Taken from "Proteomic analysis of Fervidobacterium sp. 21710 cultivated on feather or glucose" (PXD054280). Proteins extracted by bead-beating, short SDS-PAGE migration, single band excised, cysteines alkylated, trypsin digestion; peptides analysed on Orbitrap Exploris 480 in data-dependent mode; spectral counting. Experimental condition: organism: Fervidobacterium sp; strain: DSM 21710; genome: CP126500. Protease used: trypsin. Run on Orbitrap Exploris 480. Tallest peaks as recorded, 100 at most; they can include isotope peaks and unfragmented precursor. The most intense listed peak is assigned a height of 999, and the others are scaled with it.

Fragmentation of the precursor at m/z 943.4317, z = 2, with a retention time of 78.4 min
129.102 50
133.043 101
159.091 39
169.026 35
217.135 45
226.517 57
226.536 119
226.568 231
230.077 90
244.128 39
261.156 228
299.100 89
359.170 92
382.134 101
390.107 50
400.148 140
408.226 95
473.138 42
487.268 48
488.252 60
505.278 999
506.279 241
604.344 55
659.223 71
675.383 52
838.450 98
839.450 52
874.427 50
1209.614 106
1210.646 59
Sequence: DNC[Carbamidomethyl]TWGNTVYAVPFNK (almost certain, 99%)
Formula: C84H120N22O26S
Monoisotopic mass: 1884.8465 Da
Share of listed intensity explained: 74%
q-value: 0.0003
Neutral mass: 1884.849 Da
Residues the ladder does not order: D1-N2, T4-W5, G6-V9, N15-K16
Fragment matches: 129.102 (y1-H2O), 133.043 (Imm-C(cam)), 159.091 (Imm-W), 230.077 (b2), 244.128 (y2-NH3), 261.156 (y2), 359.170 (internal-PFN), 390.107 (b3), 408.226 (y3), 473.138 (b4-H2O), 487.268 (y4-H2O), 488.252 (y4-NH3), 505.278 (y4), 506.279 (y4 isotope), 604.344 (y5), 659.223 (b5-H2O), 675.383 (y6), 838.450 (y7), 839.450 (y7 isotope), 1209.614 (y11)